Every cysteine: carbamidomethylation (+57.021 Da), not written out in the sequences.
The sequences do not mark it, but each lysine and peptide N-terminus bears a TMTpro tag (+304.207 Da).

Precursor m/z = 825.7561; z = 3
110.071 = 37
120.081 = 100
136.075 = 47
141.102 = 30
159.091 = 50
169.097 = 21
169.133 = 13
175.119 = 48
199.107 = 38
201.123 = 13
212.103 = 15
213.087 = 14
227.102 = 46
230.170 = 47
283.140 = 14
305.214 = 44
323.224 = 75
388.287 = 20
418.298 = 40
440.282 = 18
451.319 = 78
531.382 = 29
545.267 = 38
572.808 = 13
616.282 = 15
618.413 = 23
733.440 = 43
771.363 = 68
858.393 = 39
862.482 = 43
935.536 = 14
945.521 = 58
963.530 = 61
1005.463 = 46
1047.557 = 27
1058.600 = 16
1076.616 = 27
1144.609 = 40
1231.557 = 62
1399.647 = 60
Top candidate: ILSDETLPAPEFSPEPESGR (confidence 99%)
Modified residues: only the fixed ones
Molecular formula: C103[13C]7H172N24[15N]2O38
Error: -1.5 ppm
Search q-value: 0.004
Source protein: Alpha-1B-glycoprotein (A1BG, P04217)
Protein positions: 300-319
Organism: Homo sapiens
Precursor neutral mass: 2474.246 Da
Peptide ends: one end was not made by the enzyme
Peak assignments:
  175.119 y1
  545.267 y5
  771.363 y7
  858.393 y8
  1005.463 y9
  1231.557 y11
  616.282 y11^2+
  1399.647 y13
  418.298 b1
  531.382 b2
  618.413 b3
  733.440 b4
  862.482 b5
  963.530 b6
  1076.616 b7
  945.521 b6-H2O
  1058.600 b7-H2O
  935.536 a6
  141.102 int. PA-CO
  169.097 int. PA
  199.107 int. PE-CO
  201.123 int. LS
  227.102 int. PE
  120.081 imm(F)
  305.214 cleaved tag

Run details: The sample was sourced from Homo sapiens. The proteins underwent trypsin digestion. Note that the data were acquired on Orbitrap Exploris 480 with HCD fragmentation.